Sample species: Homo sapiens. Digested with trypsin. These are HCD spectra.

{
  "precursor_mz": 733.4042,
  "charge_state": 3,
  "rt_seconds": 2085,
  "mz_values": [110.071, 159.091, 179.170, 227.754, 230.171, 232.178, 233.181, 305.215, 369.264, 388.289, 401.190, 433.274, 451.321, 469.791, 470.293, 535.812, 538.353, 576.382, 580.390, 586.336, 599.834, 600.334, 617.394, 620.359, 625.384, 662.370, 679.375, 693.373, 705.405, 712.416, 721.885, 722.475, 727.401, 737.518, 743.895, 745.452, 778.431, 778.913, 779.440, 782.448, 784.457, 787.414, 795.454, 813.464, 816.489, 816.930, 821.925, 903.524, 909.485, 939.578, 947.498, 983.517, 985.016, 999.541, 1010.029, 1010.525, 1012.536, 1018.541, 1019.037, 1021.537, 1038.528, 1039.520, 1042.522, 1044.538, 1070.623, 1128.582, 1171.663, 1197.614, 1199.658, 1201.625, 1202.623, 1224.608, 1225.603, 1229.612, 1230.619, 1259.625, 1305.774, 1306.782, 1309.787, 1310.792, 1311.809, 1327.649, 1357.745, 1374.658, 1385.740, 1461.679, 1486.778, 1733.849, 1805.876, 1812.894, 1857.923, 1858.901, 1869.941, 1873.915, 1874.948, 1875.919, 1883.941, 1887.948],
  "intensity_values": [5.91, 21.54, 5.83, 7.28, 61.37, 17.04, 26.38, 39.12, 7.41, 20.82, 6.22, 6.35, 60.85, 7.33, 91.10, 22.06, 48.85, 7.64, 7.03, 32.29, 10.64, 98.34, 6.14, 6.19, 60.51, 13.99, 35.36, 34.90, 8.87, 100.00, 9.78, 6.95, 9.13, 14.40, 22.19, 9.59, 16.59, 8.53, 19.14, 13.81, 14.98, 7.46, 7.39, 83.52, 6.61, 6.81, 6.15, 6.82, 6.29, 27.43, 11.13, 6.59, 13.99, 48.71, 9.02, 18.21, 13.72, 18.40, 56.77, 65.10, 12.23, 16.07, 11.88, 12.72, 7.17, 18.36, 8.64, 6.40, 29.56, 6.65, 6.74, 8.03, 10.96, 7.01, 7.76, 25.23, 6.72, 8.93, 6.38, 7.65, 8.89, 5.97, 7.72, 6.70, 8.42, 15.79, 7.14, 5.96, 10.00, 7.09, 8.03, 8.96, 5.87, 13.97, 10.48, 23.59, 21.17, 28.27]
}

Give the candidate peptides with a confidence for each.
{"(tmtpro)-K(tmtpro)SDMEWTSSSK(tmtpro)": 0.99}

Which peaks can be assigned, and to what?
451.321 is y1 +K(tmtpro) | 538.353 is y2 +S | 625.384 is y3 +S | 712.416 is y4 +S | 813.464 is y5 +T | 999.541 is y6 +W | 1128.582 is y7 +E | 1259.625 is y8 +M | 1374.658 is y9 +D | 1461.679 is y10 +S | 737.518 is b1 +(tmtpro)-K(tmtpro) | 369.264 is b1^2+ | 939.578 is b3 +SD | 470.293 is b3^2+ | 1070.623 is b4 +M | 535.812 is b4^2+ | 1199.658 is b5 +E | 600.334 is b5^2+ | 1385.740 is b6 +W | 693.373 is b6^2+ | 1486.778 is b7 +T | 743.895 is b7^2+ | 787.414 is b8^2+ +S | 795.454 is y5-18 | 821.925 is b9-18^2+ | 1171.663 is a5 | 1357.745 is a6 | 727.401 is prec-18^3+ | 159.091 is Imm-W | 305.215 is whole tag

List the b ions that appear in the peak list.
b1, b3, b4, b5, b6, b7 and b8.